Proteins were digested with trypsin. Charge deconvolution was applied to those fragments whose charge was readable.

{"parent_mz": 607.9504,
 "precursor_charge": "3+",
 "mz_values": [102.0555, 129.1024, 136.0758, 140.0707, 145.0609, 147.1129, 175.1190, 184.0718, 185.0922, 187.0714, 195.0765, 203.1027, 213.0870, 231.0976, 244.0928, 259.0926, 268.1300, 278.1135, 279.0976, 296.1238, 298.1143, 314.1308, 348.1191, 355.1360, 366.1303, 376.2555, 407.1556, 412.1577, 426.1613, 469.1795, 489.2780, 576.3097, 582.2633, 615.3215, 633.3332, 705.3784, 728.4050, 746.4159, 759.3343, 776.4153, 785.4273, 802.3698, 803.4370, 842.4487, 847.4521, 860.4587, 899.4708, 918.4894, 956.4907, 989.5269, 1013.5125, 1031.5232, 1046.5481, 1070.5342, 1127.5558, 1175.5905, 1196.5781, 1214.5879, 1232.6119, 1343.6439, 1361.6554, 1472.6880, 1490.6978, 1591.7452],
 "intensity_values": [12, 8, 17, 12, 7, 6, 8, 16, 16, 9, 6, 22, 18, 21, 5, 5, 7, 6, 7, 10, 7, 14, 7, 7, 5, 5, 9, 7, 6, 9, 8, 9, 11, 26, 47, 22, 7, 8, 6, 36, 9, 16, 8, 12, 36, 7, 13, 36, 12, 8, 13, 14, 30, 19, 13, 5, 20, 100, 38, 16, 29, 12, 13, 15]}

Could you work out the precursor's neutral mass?
With 1.00728 as the proton mass, (m/z − 1.00728) × 3 = 1820.829 Da.

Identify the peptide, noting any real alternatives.
ETTEEGEGAAAAAEETKK
P(correct): 0.99

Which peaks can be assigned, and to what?
102.0555 (a1), 129.1024 (y1-H2O), 147.1129 (y1), 187.0714 (int EG), 203.1027 (a2), 213.0870 (b2-H2O), 231.0976 (b2), 244.0928 (int GEG), 259.0926 (int EE), 314.1308 (b3-H2O), 376.2555 (y3), 705.3784 (y6), 776.4153 (y7), 847.4521 (y8), 918.4894 (y9), 989.5269 (y10), 1046.5481 (y11), 1175.5905 (y12), 1232.6119 (y13), 1343.6439 (y14-H2O), 1361.6554 (y14), 1472.6880 (y15-H2O), 1490.6978 (y15), 1591.7452 (y16)

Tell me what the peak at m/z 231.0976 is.
The signal at m/z 231.0976 is annotated b2: the first 2 residues (ET), charge 1+.

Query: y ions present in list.
y1, y3, y6, y7, y8, y9, y10, y11, y12, y13, y14, y15 and y16.